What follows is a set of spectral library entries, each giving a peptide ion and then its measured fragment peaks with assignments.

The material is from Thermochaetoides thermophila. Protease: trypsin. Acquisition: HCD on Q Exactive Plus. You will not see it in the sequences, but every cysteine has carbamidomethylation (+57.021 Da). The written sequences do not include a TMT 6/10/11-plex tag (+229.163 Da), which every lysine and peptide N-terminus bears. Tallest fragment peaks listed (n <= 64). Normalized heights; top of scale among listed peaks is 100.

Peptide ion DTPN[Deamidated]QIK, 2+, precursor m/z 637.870
(110.071;23)
(136.075;7)
(141.102;12)
(167.092;8)
(169.096;13)
(173.149;7)
(173.468;52)
(175.118;23)
(176.159;8)
(204.133;10)
(229.166;7)
(230.170;100) [intact tag]
(248.180;76)
(273.211;7)
(285.680;9)
(301.243;10)
(329.237;16)
(345.196;52) [b1]
(376.274;67) [y1]
(409.245;8)
(418.249;14) [a2]
(433.295;27)
(446.243;43) [b2]
(459.238;33)
(473.325;19)
(489.357;22) [y2]
(544.364;9)
(570.355;8)
(600.393;9) [y3-NH3]
(605.839;47)
(613.363;12)
(615.855;29)
(616.885;31)
(617.417;63) [y3]
(620.395;12)
(628.866;22) [parent-H2O 2+]
(629.364;28) [parent-H2O 2+ iso1]
(658.321;53) [b4]
(678.392;7)
(731.378;8)
(732.441;8) [y4]
(741.445;13)
(756.421;8)
(774.407;7)
(786.380;21) [b5]
(798.461;7)
(799.742;8)
(802.437;8)
(812.482;19)
(817.498;15)
(829.494;53) [y5]
(843.443;16)
(882.438;28) [b6-NH3]
(886.523;7)
(899.465;21) [b6]
(930.544;28) [y6]
(943.523;9)
(1045.569;27)
(1053.552;8)
(1075.582;8)
(1100.575;9)
(1116.609;33)
(1117.607;88)
(1120.618;71)
Confidence: 99%

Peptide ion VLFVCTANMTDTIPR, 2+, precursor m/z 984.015
(109.334;6)
(109.390;7)
(110.071;13)
(120.080;17) [Imm-F]
(136.075;11)
(138.054;11)
(159.091;8)
(173.149;6)
(173.465;76)
(173.474;12)
(175.118;16) [y1]
(188.158;7)
(212.102;9)
(230.169;100) [intact tag]
(248.180;30)
(254.149;6)
(255.144;18) [y2-NH3]
(272.171;23) [y2]
(301.242;39) [a1]
(329.237;74) [b1]
(359.212;7)
(376.274;34)
(414.327;8) [a2]
(424.107;7)
(433.295;7)
(442.321;64) [b2]
(463.307;29)
(473.328;7)
(486.302;74) [y4]
(504.332;6)
(559.289;7)
(561.395;12) [a3]
(576.391;28)
(589.389;51) [b3]
(616.312;6)
(633.332;9)
(688.456;33) [b4]
(689.471;26)
(848.486;12) [b5]
(945.422;7)
(947.461;10) [y8]
(949.534;8) [b6]
(952.005;7)
(962.003;15)
(962.498;20)
(974.512;7)
(975.011;11) [parent-H2O 2+]
(975.508;23) [parent-NH3 2+]
(1000.540;10)
(1018.495;12) [y9]
(1020.567;13) [b7]
(1119.546;19) [y10]
(1132.543;6)
(1134.615;14) [b8]
(1197.568;6)
(1265.658;8) [b9]
(1279.572;49) [y11]
(1378.641;30) [y12]
(1481.726;13) [b11]
(1525.713;32) [y13]
(1638.798;23) [y14]
(1737.862;6)
(1809.900;6)
(1810.873;7)
Confidence: 99%

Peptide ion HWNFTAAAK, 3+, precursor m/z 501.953
(110.071;11) [Imm-H]
(115.086;5) [internal-AA-CO]
(120.080;36) [Imm-F]
(143.081;6) [internal-AA]
(145.097;5) [internal-TA-CO]
(159.091;26) [Imm-W]
(173.091;5) [internal-TA]
(173.149;6)
(173.464;10)
(173.473;5)
(175.118;6)
(230.169;48) [intact tag]
(248.180;12)
(277.157;12) [b2 2+]
(311.667;9)
(313.713;5)
(320.180;20)
(334.178;100) [b3 2+]
(339.233;8) [a1]
(343.252;8)
(367.228;56) [b1]
(376.274;85) [y1]
(385.201;15)
(393.714;22)
(407.712;23) [b4 2+]
(435.725;7)
(436.224;9)
(440.717;23)
(447.311;91) [y2]
(449.230;45) [b5-H2O 2+]
(458.235;7) [b5 2+]
(462.239;4)
(470.752;5)
(480.353;99)
(485.242;4) [b6-NH3 2+]
(489.358;19)
(493.273;5)
(493.343;53)
(493.755;6) [b6 2+]
(505.316;6)
(515.301;7)
(518.348;96) [y3]
(538.293;13)
(546.314;4)
(553.307;24) [b2]
(570.334;6)
(589.385;94) [y4]
(639.356;7) [a3]
(667.350;54) [b3]
(690.433;36) [y5]
(700.421;5)
(786.426;10) [a4]
(802.570;6)
(803.576;6)
(804.583;8)
(814.418;12) [b4]
(828.556;5)
(829.448;5)
(837.500;8) [y6]
(844.581;5)
(845.587;14)
(848.583;8)
(849.570;6)
(881.450;4)
Confidence: 99%